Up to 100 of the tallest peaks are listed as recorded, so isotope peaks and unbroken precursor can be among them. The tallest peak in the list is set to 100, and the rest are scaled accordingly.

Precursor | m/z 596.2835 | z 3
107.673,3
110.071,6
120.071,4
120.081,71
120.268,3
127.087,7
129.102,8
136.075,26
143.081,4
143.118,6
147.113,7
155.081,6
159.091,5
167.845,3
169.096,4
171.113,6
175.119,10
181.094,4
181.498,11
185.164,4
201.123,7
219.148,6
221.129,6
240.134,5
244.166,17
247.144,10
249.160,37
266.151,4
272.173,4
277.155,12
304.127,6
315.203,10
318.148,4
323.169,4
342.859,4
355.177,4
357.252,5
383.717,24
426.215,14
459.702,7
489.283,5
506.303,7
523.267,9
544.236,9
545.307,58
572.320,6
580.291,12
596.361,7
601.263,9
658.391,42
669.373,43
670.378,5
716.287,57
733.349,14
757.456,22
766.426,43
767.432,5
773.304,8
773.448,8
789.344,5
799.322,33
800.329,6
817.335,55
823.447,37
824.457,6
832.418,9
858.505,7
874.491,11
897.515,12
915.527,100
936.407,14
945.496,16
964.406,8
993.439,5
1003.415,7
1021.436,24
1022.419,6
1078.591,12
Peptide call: REEEGDTFGPPAWAPK (prob. 0.99)
PTMs: none | Molecular formula: C80H115N21O26 | Monoisotopic mass: 1785.8322 Da | Precursor error: -2.0 ppm | Intensity explained: 48% | Bond coverage: 11 of 15 | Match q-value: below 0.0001 | From protein: Tyrosine kinase-like (TKL) protein (TGME49_301270, A0A125YK18) | Residues: 1938-1953 | Organism: Toxoplasma gondii
Assigned peaks: 120.081 [imm F]; 127.087 [internal GP-CO]; 129.102 [y1-H2O]; 147.113 [y1]; 155.081 [internal GP]; 159.091 [imm W]; 169.096 [internal PA]; 244.166 [y2]; 266.151 [internal PPA]; 315.203 [y3]; 323.169 [internal GPPA]; 355.177 [internal PAW]; 383.717 [y7^2]; 426.215 [internal PAWA]; 523.267 [internal PPAWA]; 544.236 [b4]; 572.320 [y5]; 601.263 [b5]; 669.373 [y6]; 670.378 [y6 M+1]; 716.287 [b6]; 766.426 [y7]; 767.432 [y7 M+1]; 789.344 [a7]; 799.322 [b7-H2O]; 800.329 [b7-H2O M+1]; 817.335 [b7]; 823.447 [y8]; 824.457 [y8 M+1]; 936.407 [a8]; 964.406 [b8]; 1003.415 [b9-H2O]

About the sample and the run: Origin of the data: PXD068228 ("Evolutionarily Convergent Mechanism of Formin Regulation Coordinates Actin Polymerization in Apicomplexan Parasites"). The sample was prepared from Toxoplasma gondii ME49. The sample: strain: ME49; extract: in-gel tryptic digest. The digesting enzyme was trypsin. Spectra were acquired on Orbitrap Eclipse.